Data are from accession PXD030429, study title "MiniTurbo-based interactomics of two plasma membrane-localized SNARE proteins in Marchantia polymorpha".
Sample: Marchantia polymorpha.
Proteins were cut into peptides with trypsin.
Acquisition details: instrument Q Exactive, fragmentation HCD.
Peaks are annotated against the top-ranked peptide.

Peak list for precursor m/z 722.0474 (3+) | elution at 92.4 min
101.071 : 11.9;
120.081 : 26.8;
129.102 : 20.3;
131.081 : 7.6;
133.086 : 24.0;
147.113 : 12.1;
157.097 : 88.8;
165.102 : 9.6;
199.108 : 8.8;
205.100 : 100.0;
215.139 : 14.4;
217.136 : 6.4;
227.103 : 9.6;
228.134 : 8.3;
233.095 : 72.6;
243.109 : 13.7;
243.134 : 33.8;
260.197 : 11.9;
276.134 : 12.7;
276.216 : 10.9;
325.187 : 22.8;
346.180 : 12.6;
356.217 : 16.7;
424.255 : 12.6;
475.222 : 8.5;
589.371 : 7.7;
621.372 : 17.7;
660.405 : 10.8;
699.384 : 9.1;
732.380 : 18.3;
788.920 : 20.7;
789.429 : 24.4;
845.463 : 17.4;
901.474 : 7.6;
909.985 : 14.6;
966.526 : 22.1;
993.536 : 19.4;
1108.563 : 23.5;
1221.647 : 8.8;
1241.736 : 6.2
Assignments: 147.113 -> y1+; 260.197 -> y2+; 589.371 -> y5+; 660.405 -> y6+; 993.536 -> y9+; 1108.563 -> y10+; 1221.647 -> y11+; 732.380 -> y13++; 788.920 -> y14++; 845.463 -> y15++; 909.985 -> y16++; 966.526 -> y17++; 233.095 -> b2+; 346.180 -> b3+; 475.222 -> b4+; 129.102 -> y1-H2O+; 901.474 -> y16-NH3++; 205.100 -> a2+; 215.139 -> int. LE-CO; 228.134 -> int. LN; 243.109 -> int. NQ; 243.134 -> int. LE; 356.217 -> int. LEL; 101.071 -> imm. Q; 120.081 -> imm. F
Candidate: TMLELLNQLDGFEASNKIK
Match probability: 0.99
Mods: none
Formula: C95H158N24O31S
Error: -1.9 ppm
Bond coverage: 12 of 18
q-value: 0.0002
Precursor neutral mass: 2163.120 Da
Order not shown by the fragments: T1-M2, N7-Q8, G11-E13, S15-K17